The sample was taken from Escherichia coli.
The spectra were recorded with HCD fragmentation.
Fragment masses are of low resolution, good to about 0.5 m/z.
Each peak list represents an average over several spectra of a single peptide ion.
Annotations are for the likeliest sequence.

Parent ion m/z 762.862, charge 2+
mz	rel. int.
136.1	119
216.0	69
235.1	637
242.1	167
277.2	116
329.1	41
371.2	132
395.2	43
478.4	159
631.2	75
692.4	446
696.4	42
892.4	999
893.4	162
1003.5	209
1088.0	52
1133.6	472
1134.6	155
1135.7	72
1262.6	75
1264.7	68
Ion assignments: 892.4 -> y8, 235.1 -> a2, 1133.6 -> y10, 692.4 -> y6, 1003.5 -> y9-NH3, 893.4 -> y8 isotope, 478.4 -> y4, 1134.6 -> y10 isotope, 1262.6 -> y11, 696.4 -> y12-H2O++
Hits:
- DFELQEATITDSR (90%)
Formula: C64H101N17O26; Explained intensity: 78%; Protein match: Lipophilic envelope-spanning tunnel protein B (letB, P76272); Residues: 731-743; Species: Escherichia coli; Order not shown by the fragments: D1-F2, L4-Q5, E6-A7, T8-I9, T10-R13